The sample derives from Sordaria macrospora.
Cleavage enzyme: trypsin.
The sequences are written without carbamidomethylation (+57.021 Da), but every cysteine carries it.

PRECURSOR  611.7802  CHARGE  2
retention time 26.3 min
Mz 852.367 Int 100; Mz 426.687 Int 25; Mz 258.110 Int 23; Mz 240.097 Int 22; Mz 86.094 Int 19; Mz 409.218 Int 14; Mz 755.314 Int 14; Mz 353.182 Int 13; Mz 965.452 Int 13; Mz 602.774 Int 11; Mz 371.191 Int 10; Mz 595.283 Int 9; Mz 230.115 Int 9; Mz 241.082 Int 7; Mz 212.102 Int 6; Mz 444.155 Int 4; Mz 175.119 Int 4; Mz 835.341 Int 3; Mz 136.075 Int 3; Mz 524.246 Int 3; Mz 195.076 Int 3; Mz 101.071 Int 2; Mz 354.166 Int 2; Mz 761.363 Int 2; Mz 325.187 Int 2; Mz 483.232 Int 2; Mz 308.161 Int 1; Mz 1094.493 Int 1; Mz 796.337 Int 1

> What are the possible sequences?
QEIPCADYAR (0.99)

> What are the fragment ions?
- 101.071: a1
- 136.075: immonium Y
- 175.119: y1
- 230.115: a2
- 240.097: b2-H2O
- 241.082: b2-NH3
- 258.110: b2
- 353.182: b3-H2O
- 354.166: b3-NH3
- 371.191: b3
- 409.218: y3
- 426.687: y7^2+
- 444.155: int PCAD
- 483.232: y8^2+
- 524.246: y4
- 595.283: y5
- 602.774: prec-H2O^2+
- 755.314: y6
- 835.341: y7-NH3
- 852.367: y7
- 965.452: y8
- 1094.493: y9